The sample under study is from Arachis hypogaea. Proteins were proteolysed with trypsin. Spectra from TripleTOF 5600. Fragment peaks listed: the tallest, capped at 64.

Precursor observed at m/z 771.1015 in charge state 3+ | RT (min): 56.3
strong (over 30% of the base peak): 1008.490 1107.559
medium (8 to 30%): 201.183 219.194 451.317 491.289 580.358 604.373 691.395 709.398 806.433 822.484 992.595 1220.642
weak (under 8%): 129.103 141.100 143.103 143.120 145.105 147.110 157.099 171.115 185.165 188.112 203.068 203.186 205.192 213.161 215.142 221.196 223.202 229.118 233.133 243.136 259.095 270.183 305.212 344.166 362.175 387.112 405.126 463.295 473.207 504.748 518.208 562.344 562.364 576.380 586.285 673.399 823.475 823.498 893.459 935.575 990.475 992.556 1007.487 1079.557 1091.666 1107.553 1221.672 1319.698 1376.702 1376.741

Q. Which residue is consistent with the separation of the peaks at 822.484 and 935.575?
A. Spacing 113.091 -> leucine or isoleucine (L/I), residue mass 113.084.

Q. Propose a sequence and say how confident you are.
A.
#1 (+304.21)-WISDSDVIVGILEEK(+304.21) - confident

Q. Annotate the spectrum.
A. b6 at 1008.49; b7 at 1107.56; b1 at 491.29; b8 at 1220.64; y3 at 709.40; b2 at 604.37; y1 at 451.32; y2 at 580.36; y4 at 822.48; y6 at 992.60; y3-18 at 691.40; b4 at 806.43; tag ion at 305.21; b10 at 1376.74; a1 at 463.30; int. IVG at 270.18; y7 at 1091.67; y2-18 at 562.34; int. SDSD at 405.13; a7 at 1079.56; int. VI-28 at 185.17; int. VI at 213.16; b9 at 1319.70; b6-18 at 990.48; y5 at 935.58; a2 at 576.38; b5 at 893.46; b3-18 at 673.40

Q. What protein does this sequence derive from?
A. Glutathione S-transferase (Ahy_B09g099553, A0A444XU46), residues 69 to 83; it is shared, with other genes numbering 1.

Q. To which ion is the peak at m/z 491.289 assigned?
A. m/z 491.289 is due to b1, that is, the first residue (W), charge 1+.

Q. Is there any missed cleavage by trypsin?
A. The peptide contains none.